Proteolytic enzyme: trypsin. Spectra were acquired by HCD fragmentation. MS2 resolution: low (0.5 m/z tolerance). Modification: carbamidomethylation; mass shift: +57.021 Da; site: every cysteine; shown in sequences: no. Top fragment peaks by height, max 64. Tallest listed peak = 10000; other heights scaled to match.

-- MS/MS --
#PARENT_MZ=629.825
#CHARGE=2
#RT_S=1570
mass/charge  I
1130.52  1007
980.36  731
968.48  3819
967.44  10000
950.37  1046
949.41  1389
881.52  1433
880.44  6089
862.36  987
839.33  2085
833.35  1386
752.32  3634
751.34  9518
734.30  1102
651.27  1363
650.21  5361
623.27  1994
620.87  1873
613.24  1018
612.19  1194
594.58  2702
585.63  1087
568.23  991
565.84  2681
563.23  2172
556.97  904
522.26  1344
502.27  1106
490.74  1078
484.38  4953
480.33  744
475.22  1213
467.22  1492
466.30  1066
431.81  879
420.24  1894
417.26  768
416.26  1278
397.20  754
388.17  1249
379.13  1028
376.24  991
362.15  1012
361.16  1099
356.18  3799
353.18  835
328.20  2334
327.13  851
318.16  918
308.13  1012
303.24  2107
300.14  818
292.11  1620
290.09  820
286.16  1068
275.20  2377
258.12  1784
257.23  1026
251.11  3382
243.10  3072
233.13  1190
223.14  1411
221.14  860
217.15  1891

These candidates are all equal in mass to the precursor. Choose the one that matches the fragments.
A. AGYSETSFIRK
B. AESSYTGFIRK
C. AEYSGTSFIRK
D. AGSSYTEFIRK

A, that is, AGYSETSFIRK.

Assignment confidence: near certain
Annotated peaks:
y8 967.44
y6 751.34
y7 880.44
y5 650.21
y8^2 484.38
y8 M+1 968.48
y6 M+1 752.32
y9^2 565.84
y4 563.23
y2 303.24
prec-H2O^2 620.87
b3 292.11
y7 M+1 881.52
y8-H2O 949.41
y5 M+1 651.27
y3 416.26
y6-NH3 734.30
b4-H2O 361.16
y2-NH3 286.16
y8-H2O M+1 950.37
b4 379.13
y9 1130.52
y6^2 376.24
a5 480.33